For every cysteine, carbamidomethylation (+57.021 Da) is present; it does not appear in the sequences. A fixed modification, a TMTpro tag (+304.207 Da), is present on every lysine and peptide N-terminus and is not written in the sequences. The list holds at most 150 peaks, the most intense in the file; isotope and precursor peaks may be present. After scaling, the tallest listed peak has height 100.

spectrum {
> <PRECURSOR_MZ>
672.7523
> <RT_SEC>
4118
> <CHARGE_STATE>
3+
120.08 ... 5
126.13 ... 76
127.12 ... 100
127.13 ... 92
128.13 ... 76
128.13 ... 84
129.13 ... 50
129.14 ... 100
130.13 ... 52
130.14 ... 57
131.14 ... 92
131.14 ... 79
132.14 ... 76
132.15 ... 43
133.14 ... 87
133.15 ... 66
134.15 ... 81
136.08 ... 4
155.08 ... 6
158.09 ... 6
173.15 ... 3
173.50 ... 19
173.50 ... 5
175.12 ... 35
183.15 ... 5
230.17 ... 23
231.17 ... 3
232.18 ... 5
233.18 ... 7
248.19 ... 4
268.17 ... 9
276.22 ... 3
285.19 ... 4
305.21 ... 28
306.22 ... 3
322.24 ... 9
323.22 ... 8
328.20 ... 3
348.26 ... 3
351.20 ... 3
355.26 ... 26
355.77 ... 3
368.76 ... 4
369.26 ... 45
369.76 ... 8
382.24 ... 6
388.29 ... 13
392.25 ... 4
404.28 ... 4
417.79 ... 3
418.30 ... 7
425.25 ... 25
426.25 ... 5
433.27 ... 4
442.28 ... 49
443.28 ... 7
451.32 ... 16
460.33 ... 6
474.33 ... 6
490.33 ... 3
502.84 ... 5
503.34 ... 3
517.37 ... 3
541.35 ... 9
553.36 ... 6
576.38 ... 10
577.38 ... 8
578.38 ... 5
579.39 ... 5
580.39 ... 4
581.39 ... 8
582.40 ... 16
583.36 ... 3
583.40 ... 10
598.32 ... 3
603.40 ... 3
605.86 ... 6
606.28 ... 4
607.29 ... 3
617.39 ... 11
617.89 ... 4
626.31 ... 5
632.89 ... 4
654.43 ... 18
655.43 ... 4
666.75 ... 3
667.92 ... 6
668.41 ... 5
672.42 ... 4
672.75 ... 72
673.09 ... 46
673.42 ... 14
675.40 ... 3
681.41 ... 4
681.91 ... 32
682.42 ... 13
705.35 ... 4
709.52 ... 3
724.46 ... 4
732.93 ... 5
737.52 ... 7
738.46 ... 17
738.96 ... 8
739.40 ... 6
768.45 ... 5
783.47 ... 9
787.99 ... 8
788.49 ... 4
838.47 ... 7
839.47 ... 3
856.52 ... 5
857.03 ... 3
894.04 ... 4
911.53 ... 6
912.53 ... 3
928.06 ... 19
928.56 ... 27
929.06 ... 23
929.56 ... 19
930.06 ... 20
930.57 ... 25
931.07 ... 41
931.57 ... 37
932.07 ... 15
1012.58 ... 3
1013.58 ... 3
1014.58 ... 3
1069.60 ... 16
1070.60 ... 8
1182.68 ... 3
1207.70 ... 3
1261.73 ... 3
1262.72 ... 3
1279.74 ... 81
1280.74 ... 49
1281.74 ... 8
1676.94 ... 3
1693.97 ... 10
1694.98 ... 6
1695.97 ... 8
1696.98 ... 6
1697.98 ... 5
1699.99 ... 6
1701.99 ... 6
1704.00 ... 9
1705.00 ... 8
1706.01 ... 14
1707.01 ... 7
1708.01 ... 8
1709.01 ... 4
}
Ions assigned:
127.12,tag reporter
129.14,tag reporter
127.13,tag reporter
131.14,tag reporter
133.14,tag reporter
128.13,tag reporter
134.15,tag reporter
1279.74,y12
131.14,tag reporter
126.13,tag reporter
132.14,tag reporter
128.13,tag reporter
672.75,precursor^3
133.15,tag reporter
130.14,tag reporter
130.13,tag reporter
129.13,tag reporter
442.28,y4
1280.74,y12 M+1
673.09,precursor^3 M+1
369.26,b1^2
132.15,tag reporter
175.12,y1
681.91,b7^2
305.21,whole tag
425.25,y4-NH3
654.43,y6
738.46,b8^2
1069.60,y10
673.42,precursor^3 M+2
682.42,b7^2 M+1
617.39,b6^2
268.17,internal-PLG
541.35,y5
783.47,y7
1281.74,y12 M+2
738.96,b8^2 M+1
369.76,b1^2 M+1
787.99,b9^2
1070.60,y10 M+1
443.28,y4 M+1
737.52,b1
911.53,y8
553.36,b5^2
158.09,y1-NH3
474.33,b3^2
155.08,internal-PG
626.31,internal-PLGTQE
426.25,y4-NH3 M+1
856.52,b11-NH3^2
502.84,b4^2
788.49,b9^2 M+1
617.89,b6^2 M+1
655.43,y6 M+1
857.03,b11-NH3^2 M+1
912.53,y8 M+1
306.22,whole tag M+1
328.20,y3-NH3
1012.58,y9
1013.58,y9 M+1
1182.68,y11
1261.73,y12-H2O
503.34,b4^2 M+1
1014.58,y9 M+2
417.79,b2^2
666.75,precursor-H2O^3
709.52,a1
Leading candidate: KPLGTQELVPGLR - 0.99
Mods: only the fixed ones; Calculated monoisotopic mass: 2015.2388 Da; Precursor error: -1.9 ppm; Intensity explained: 74%; Backbone bonds with an ion: 10 of 12; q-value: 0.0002; Neutral mass: 2015.235 Da

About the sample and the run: Sample species: Rattus norvegicus. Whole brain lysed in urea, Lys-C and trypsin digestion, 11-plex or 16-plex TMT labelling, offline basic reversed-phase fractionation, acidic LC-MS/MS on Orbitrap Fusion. Sample conditions: material: whole brain. Digestion of the proteins employed trypsin. Fragmentation was carried out by HCD, with Orbitrap Fusion as the instrument.